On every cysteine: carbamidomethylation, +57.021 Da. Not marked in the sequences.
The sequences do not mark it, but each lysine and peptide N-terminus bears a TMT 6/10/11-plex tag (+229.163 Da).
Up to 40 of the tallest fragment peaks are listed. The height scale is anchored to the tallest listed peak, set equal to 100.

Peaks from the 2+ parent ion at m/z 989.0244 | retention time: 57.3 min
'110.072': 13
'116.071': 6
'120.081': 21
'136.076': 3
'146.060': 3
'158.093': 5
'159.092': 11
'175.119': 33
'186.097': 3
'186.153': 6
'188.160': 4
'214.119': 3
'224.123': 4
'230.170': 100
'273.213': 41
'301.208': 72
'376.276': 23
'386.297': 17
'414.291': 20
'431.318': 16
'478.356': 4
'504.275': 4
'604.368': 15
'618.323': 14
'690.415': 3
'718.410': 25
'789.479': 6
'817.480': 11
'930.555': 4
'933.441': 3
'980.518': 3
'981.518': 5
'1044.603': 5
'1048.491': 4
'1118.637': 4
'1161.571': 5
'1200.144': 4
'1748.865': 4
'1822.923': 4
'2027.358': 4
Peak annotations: y1-17 158.093 | imm W 159.092 | y1 175.119 | int NV 214.119 | whole tag 230.170 | a1 273.213 | b1 301.208 | a2 386.297 | b2 414.291 | y4 504.275 | b3 604.368 | y5 618.323 | a4 690.415 | b4 718.410 | a5 789.479 | b5 817.480 | b6 930.555 | y7 933.441 | precursor-17(2+) 980.518 | b7 1044.603
Candidate: AIW(+3.99)NVINWENVTER
Confidence in the match: probable
Mods: oxidation to kynurenine on W3; Formula: C86[13C]4H138N23[15N]O26; Error: +1.2 ppm; Share of listed intensity explained: 74%; Measured neutral mass: 1976.034 Da; Order not shown by the fragments: W8-E9, V11-E13

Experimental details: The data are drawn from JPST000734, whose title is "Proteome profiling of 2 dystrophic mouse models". The sample was prepared from Mus musculus. Experimental condition: strain: C57BL/6 background; material: tibialis anterior muscle; health: mixed: healthy and Duchenne muscular dystrophy models; time: 16 weeks of age; multiplexed genotypes: wild type, mdx, mdx52 (3 mice each); fraction: IEF fraction 59. Digest: trypsin. Tandem mass spectra were obtained on Q Exactive by means of HCD fragmentation.